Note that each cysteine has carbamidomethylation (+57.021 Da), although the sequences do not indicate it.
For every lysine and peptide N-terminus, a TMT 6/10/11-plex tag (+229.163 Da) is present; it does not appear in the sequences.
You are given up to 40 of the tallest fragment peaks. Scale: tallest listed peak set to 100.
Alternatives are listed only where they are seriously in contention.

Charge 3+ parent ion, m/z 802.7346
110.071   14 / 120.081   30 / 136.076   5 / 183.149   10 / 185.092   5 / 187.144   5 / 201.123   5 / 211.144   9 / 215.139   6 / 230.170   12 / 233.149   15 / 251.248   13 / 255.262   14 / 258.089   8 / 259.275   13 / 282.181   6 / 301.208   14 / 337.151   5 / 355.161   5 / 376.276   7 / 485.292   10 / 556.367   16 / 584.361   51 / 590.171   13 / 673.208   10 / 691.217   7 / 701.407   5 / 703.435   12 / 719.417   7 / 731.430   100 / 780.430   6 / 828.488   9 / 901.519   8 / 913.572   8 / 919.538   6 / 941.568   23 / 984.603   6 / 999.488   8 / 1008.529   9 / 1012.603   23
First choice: APSVFPLAPCCGDTPSSTVTL (confidence 0.90)
Formula: C102[13C]4H169N24[15N]O34S2; Error: +0.4 ppm; Matched intensity: 74%; Termini: one end was not made by the enzyme
Annotation: 120.081 F immonium, 183.149 PL-CO internal, 185.092 PS internal, 201.123 TV internal, 211.144 PL internal, 215.139 y2-H2O, 230.170 whole tag, 233.149 y2, 258.089 PC internal, 282.181 PLA internal, 301.208 b1, 485.292 b3, 556.367 a4, 584.361 b4, 590.171 PCCGD internal, 691.217 PCCGDT internal, 703.435 a5, 731.430 b5, 828.488 b6, 913.572 a7, 941.568 b7, 984.603 a8, 1012.603 b8

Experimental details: The biological source of the sample is Mus musculus. Recorded for this sample: material: small intestinal organoids. Proteins were subjected to digestion with trypsin. The mass spectrometer was Orbitrap Exploris 480.